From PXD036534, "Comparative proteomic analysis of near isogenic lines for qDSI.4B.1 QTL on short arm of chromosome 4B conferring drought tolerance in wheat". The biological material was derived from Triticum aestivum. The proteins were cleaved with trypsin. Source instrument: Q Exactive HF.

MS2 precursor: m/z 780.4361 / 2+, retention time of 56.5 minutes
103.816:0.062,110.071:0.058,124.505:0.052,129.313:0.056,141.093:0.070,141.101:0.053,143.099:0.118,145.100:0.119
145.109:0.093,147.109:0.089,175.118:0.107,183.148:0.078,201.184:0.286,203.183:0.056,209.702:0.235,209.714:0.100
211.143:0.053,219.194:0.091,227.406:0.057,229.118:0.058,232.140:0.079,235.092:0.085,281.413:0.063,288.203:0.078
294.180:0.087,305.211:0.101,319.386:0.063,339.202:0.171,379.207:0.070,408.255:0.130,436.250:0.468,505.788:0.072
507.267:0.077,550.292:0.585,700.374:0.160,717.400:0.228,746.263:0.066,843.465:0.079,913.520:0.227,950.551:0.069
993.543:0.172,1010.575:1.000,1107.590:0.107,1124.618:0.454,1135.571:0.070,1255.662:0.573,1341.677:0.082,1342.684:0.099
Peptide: [+304.2054]-MNPPVPLQFGR
Posterior probability: 0.99
Not ruled out: none in contention
Error: -1.3 ppm
Matched intensity: 61%
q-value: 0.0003
Measured neutral mass: 1558.858 Da
Order not shown by the fragments: P4-V5, P6-L7
Assignments: y1+ (175.118) | int PL-CO (183.148) | int PL (211.143) | y2+ (232.140) | int PPV (294.180) | whole tag (305.211) | int PLQ (339.202) | y3+ (379.207) | a1+ (408.255) | b1+ (436.250) | y9++ (505.788) | y4+ (507.267) | b2+ (550.292) | y6-NH3+ (700.374) | y6+ (717.400) | b5+ (843.465) | y8+ (913.520) | y9-NH3+ (993.543) | y9+ (1010.575) | y10-NH3+ (1107.590) | y10+ (1124.618)